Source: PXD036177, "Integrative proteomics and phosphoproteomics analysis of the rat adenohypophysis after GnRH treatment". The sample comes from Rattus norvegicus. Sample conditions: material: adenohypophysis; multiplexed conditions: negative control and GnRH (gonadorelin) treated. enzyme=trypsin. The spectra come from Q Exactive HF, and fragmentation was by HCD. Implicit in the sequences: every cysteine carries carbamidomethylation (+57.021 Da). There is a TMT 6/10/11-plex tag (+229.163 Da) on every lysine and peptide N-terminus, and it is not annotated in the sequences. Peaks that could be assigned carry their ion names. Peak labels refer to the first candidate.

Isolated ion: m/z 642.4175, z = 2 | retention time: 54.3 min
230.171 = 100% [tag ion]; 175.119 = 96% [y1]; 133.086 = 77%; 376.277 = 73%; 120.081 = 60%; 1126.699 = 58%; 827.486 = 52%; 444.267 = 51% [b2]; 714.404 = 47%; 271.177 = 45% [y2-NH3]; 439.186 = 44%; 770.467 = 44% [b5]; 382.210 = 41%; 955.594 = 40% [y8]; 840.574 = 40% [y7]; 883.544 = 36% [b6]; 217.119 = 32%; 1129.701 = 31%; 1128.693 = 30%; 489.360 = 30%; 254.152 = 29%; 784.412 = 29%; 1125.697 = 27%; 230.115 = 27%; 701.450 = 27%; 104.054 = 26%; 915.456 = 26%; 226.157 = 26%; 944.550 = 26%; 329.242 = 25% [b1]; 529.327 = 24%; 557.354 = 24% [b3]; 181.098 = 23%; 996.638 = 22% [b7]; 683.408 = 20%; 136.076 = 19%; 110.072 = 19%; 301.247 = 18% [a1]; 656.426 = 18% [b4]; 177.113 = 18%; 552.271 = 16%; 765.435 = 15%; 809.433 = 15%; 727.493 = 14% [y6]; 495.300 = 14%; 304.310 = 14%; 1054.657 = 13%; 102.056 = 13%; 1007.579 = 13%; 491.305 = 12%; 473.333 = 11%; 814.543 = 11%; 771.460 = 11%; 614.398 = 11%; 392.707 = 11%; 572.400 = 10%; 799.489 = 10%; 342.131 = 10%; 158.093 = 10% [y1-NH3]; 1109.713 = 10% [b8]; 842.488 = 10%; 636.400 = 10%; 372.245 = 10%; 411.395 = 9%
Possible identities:
1. VDIVNLLLR [99%]
Mods: only the fixed ones
Calculated monoisotopic mass: 1282.8176 Da
Precursor mass error: +2.2 ppm
Cleavages seen: 8 of 8
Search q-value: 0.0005
Protein match: Ribonuclease L (2',5'-oligoisoadenylate synthetase-dependent) (Rnasel, A6ICV9)
Measured neutral mass: 1282.820 Da
Order not fixed by the main ion series: none